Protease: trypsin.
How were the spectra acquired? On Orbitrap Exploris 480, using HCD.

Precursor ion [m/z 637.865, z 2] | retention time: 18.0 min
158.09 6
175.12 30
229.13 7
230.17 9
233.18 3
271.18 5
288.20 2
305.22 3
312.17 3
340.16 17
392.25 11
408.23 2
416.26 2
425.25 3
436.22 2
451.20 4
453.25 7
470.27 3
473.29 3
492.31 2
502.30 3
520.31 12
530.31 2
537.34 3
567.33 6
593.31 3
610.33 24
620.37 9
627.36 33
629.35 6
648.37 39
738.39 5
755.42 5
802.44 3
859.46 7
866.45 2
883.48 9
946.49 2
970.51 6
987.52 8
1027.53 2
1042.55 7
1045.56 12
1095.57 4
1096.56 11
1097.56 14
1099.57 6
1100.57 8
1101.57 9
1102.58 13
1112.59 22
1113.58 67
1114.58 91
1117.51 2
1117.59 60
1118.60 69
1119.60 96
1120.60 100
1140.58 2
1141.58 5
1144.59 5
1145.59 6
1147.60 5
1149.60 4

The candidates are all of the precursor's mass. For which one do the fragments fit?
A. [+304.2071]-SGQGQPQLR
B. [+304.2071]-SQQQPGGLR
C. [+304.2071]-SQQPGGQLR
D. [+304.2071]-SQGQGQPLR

Option C.

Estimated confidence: 99%
Annotated peaks: y1-NH3+ at 158.09, y1+ at 175.12, y2-NH3+ at 271.18, y2+ at 288.20, cleaved tag at 305.22, internal-QPGG at 340.16, b1+ at 392.25, y3+ at 416.26, internal-PGGQL at 453.25, y4+ at 473.29, a2+ at 492.31, b2-H2O+ at 502.30, b2+ at 520.31, y5+ at 530.31, y6-NH3+ at 610.33, a3+ at 620.37, y6+ at 627.36, precursor-NH3++ at 629.35, b3+ at 648.37, y7-NH3+ at 738.39, y7+ at 755.42, b5+ at 802.44, b6+ at 859.46, y8-NH3+ at 866.45, y8+ at 883.48, b7+ at 987.52